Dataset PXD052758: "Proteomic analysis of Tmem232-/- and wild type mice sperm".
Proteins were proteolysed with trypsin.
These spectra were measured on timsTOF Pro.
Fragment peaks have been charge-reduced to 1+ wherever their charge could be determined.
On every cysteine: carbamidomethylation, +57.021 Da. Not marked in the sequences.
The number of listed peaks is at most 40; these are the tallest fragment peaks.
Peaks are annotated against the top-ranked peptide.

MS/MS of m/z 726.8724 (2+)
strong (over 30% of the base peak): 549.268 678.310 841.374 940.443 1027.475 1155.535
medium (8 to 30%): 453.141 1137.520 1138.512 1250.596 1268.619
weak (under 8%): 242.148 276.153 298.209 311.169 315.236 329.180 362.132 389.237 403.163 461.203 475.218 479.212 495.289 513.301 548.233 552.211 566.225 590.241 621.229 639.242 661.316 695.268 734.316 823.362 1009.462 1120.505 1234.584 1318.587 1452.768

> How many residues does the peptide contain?
A total of 12 residues.

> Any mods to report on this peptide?
No, none.

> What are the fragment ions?
242.148 int(LQ), 276.153 y2, 298.209 b3, 311.169 int(LQS-H2O), 329.180 int(LQS), 389.237 y3, 403.163 int(ECI), 453.141 int(YEC), 479.212 int(SVYE), 495.289 b5-H2O, 513.301 b5, 549.268 y4, 552.211 int(VYEC), 566.225 int(YECI), 678.310 y5, 823.362 y6-H2O, 841.374 y6, 940.443 y7, 1009.462 y8-H2O, 1027.475 y8, 1137.520 y9-H2O, 1138.512 y9-NH3, 1155.535 y9, 1250.596 y10-H2O, 1268.619 y10

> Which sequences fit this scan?
AILQSVYECIEK
ID confidence: 0.99

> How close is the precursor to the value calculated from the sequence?
Using the theoretical m/z of 726.8738, one obtains an error of -1.9 ppm.

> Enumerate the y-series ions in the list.
y2, y3, y4, y5, y6, y7, y8, y9 and y10.

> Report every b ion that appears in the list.
b3 and b5.